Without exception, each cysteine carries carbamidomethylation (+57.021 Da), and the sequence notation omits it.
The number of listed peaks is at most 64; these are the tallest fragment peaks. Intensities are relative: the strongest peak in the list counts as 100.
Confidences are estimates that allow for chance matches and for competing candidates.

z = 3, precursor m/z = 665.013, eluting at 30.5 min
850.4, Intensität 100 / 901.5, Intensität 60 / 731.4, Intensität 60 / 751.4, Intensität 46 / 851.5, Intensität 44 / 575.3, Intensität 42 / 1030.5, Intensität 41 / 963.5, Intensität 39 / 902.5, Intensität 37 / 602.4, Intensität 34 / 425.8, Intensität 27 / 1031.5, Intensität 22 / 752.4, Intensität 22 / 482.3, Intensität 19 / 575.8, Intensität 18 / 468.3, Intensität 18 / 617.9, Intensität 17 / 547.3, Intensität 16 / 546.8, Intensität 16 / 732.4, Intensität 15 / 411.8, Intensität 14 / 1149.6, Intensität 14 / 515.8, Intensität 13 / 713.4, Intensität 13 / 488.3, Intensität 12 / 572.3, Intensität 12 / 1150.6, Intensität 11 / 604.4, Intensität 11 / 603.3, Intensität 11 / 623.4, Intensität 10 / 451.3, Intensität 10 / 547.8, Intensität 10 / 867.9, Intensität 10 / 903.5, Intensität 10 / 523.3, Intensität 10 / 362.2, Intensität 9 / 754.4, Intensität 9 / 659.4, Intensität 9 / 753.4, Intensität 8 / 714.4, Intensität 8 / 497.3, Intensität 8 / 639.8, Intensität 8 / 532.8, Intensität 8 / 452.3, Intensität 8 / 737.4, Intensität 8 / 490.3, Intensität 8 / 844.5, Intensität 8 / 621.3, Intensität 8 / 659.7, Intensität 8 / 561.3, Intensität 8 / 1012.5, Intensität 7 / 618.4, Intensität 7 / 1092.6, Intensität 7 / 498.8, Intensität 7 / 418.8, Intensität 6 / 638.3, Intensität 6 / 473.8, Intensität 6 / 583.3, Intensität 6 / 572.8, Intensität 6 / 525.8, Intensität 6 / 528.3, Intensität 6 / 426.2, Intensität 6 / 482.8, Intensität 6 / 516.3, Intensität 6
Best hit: LSHNGIEVIEGLENNNKL
Reliability: near certain, 99%
Elemental formula: C85H141N25O30
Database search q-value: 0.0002
Precursor neutral mass: 1992.017 Da
What each peak is: y4 488.3 | y5 602.4 | y6 731.4 | y7 844.5 | y8 901.5 | y8^2 451.3 | y9 1030.5 | y9^2 515.8 | y10^2 572.3 | b4 452.3 | b7 751.4 | b8 850.4 | b8^2 425.8 | b9 963.5 | b9^2 482.3 | b10 1092.6 | b10^2 546.8 | b11 1149.6 | b11^2 575.3 | b16^2 867.9 | y6-H2O 713.4 | y9-H2O 1012.5 | b6-H2O 604.4 | p-H2O^3 659.4 | y5 13C 603.3 | y6 13C 732.4 | b7 13C 752.4 | b8 13C 851.5 | y8 13C 902.5 | y9 13C 1031.5 | b11 13C 1150.6

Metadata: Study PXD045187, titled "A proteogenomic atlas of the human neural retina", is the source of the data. The sample material stems from Homo sapiens. Retina homogenised, reduced/alkylated, in-solution digestion with trypsin, chymotrypsin or LysC+AspN; Evosep One C18 (30 samples/day), timsTOF Pro 2, positive mode dda-PASEF. Recorded for this sample: material: neural retina; clinical group: healthy (no visual impairment). Protease used: chymotrypsin. The peptides were measured on timsTOF Pro 2. The fragment scans are low resolution (about ±0.5 m/z).